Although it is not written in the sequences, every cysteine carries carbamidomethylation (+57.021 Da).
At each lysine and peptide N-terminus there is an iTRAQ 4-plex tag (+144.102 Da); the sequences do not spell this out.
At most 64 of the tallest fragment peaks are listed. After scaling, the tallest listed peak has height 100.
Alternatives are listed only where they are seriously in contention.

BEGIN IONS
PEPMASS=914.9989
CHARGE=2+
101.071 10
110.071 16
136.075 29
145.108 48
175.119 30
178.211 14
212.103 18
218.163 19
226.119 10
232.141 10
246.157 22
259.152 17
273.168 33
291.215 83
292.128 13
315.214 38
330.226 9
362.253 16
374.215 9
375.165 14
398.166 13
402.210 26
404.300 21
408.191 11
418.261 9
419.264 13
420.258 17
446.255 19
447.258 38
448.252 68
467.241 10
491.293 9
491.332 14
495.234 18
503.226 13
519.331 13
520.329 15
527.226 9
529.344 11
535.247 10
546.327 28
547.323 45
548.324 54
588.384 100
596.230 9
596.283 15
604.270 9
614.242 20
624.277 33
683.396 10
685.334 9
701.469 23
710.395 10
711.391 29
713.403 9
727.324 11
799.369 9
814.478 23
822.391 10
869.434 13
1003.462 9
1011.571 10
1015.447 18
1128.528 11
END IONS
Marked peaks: {"imm(Q)": 101.071, "tag ion": 145.108, "b1": 273.168, "y1": 291.215, "a2": 374.215, "PGEN internal": 398.166, "b2": 402.210, "y2": 404.300, "y3": 491.332, "y4": 588.384, "PGENSE internal": 614.242, "b5": 685.334, "y5": 701.469, "b6": 799.369, "b8": 1015.447, "b9": 1128.528}
Match: QEPGENSEILPSLK
Estimated confidence: 0.99
Elemental formula: C74[13C]6H133N19[15N]2O27; Theoretical neutral mass: 1827.9822 Da; Precursor mass error: +0.6 ppm; Bond coverage: 10 of 13; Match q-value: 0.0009; Measured neutral mass: 1827.983 Da; Order not fixed by the main ion series: P3-E5, S7-E8

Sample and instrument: The sample material stems from Mus musculus. Experimental condition: material: sperm; itraq mix: Cmtm4 knockout and wild type. The protein sample was treated with trypsin for digestion. The peptides were measured on Q Exactive.